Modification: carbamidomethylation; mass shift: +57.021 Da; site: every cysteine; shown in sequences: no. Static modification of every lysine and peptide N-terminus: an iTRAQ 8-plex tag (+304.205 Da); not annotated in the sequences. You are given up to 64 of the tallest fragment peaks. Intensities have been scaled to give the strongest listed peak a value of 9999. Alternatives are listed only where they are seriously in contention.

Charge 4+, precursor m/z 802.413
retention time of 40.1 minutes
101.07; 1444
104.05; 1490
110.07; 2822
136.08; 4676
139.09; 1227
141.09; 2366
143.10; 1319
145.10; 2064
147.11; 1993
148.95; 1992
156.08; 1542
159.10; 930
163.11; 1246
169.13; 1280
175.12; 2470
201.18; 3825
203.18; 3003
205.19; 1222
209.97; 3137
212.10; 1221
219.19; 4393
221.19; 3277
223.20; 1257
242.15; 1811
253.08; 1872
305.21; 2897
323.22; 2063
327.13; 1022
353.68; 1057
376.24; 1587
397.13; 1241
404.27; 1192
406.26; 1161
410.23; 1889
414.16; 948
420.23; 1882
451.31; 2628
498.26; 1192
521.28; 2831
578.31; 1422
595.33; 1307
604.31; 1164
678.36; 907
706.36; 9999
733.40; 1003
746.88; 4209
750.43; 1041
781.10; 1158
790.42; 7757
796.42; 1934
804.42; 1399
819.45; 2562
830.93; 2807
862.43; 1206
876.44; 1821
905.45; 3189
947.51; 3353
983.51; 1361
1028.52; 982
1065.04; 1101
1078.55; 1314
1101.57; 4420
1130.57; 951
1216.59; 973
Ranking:
1. TDGQLQMYDTTKDPVDGPYNIAR | firm
Chemical formula: C125[13C]14H220N36[15N]2O46S; Calculated monoisotopic mass: 3205.6175 Da; Explained intensity: 40%
Assigned peaks:
101.07; 1444 immonium Q
104.05; 1490 immonium M
110.07; 2822 n/a
136.08; 4676 immonium Y
139.09; 1227 n/a
141.09; 2366 n/a
143.10; 1319 n/a
145.10; 2064 n/a
147.11; 1993 n/a
148.95; 1992 n/a
156.08; 1542 n/a
159.10; 930 n/a
163.11; 1246 n/a
169.13; 1280 n/a
175.12; 2470 y1
201.18; 3825 n/a
203.18; 3003 n/a
205.19; 1222 n/a
209.97; 3137 n/a
212.10; 1221 n/a
219.19; 4393 n/a
221.19; 3277 n/a
223.20; 1257 n/a
242.15; 1811 n/a
253.08; 1872 n/a
305.21; 2897 n/a
323.22; 2063 n/a
327.13; 1022 n/a
353.68; 1057 n/a
376.24; 1587 n/a
397.13; 1241 n/a
404.27; 1192 n/a
406.26; 1161 b1
410.23; 1889 n/a
414.16; 948 n/a
420.23; 1882 n/a
451.31; 2628 n/a
498.26; 1192 n/a
521.28; 2831 b2
578.31; 1422 b3
595.33; 1307 n/a
604.31; 1164 n/a
678.36; 907 n/a
706.36; 9999 b4
733.40; 1003 y6
746.88; 4209 n/a
750.43; 1041 DTTK internal
781.10; 1158 n/a
790.42; 7757 y7
796.42; 1934 n/a
804.42; 1399 n/a
819.45; 2562 b5
830.93; 2807 n/a
862.43; 1206 n/a
876.44; 1821 n/a
905.45; 3189 y8
947.51; 3353 b6
983.51; 1361 y15++
1028.52; 982 n/a
1065.04; 1101 y16++
1078.55; 1314 b7
1101.57; 4420 y10
1130.57; 951 y17++
1216.59; 973 y11

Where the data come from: The origin of the sample is Penaeus vannamei. Conditions of this sample: material: hepatopancreas; treatment: white spot syndrome virus infection; time: 12 h post infection. Digestion: trypsin. MS used: Q Exactive HF.